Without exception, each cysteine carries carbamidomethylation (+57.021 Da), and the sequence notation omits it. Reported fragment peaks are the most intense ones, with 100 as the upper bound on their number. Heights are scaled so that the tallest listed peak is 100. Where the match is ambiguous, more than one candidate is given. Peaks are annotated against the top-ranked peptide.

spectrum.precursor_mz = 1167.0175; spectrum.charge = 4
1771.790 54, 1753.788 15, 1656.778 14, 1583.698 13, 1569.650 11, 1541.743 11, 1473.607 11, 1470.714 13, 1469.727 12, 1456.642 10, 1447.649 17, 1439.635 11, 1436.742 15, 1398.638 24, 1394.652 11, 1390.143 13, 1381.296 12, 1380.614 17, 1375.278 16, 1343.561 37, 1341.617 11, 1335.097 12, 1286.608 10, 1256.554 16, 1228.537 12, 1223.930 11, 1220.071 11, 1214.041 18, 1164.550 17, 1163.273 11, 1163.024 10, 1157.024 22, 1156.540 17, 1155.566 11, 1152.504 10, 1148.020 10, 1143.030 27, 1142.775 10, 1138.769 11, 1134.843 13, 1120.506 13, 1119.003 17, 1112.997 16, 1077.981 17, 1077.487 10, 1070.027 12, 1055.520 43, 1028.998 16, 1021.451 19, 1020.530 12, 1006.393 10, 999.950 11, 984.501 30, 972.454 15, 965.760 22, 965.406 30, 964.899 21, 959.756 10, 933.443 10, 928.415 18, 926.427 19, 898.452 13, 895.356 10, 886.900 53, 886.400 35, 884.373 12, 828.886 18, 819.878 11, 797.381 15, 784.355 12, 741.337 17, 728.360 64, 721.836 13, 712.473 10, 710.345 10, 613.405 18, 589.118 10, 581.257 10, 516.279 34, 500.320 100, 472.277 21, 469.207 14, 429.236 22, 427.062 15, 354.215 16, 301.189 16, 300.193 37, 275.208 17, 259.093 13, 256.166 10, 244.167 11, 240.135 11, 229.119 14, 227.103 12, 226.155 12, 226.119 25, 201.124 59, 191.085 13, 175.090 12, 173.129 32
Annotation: 244.17 -> y2 +PK; 301.19 -> y3 +G; 516.28 -> y5 +TN; 728.36 -> y7 +PD; 895.36 -> y8 +S[Phospho]; 1152.50 -> y10 +KE; 784.36 -> y15^2+; 819.88 -> y16^2+ +A; 1753.79 -> y17 +D; 1077.49 -> y21^2+; 1113.00 -> y22^2+ +A; 1156.54 -> y23^2+ +S; 1447.65 -> y28^2+; 1380.61 -> y39^3+; 201.12 -> b2 +SL; 300.19 -> b3 +V; 429.24 -> b4 +E; 898.45 -> b8; 721.84 -> b13^2+; 1541.74 -> b14 +V; 1656.78 -> b15 +D; 828.89 -> b15^2+; 1771.79 -> b16 +D; 886.40 -> b16^2+; 1120.51 -> b20^2+; 1256.55 -> b23^2+ +NSA; 1456.64 -> b27^2+; 226.16 -> y2-H2O; 710.35 -> y7-H2O; 797.38 -> y8-H3PO4; 926.43 -> y9-H3PO4; 1006.39 -> y9-H2O; 1469.73 -> y15-H3PO4; 1148.02 -> y23-NH3^2+; 1164.55 -> y24-H3PO4^2+; 1398.64 -> y28-H3PO4^2+; 173.13 -> a2; 227.10 -> int(EP); 229.12 -> int(VE); 256.17 -> int(ALA); 469.21 -> int(PENQ); 472.28 -> int(LTKE); 886.90 -> b16^2+ iso1; 1077.98 -> y21^2+ iso1; 1157.02 -> y23^2+ iso1; 1470.71 -> y15-H3PO4 iso1
Assignment: SLVEPKEDEKGDDVDDPENQNSALADTDASGGLTKES[Phospho]PDTNGPK
Estimated confidence: 99%
Chemical formula: C187H299N52O85P; Bond coverage: 22 of 43; Neutral mass: 4664.041 Da; Order not shown by the fragments: S1-L2, K6-D8, E9-D13, P17-Q20, L24-T27, S30-T34, K35-E36, P38-D39, T40-N41, P43-K44

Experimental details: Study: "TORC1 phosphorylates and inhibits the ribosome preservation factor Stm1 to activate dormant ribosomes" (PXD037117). The study's record names Saccharomyces cerevisiae and Homo sapiens. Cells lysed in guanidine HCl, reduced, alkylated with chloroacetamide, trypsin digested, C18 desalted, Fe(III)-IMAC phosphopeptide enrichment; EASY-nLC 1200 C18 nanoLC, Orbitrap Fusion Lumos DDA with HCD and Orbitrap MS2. The measurements were made on Orbitrap Fusion Lumos.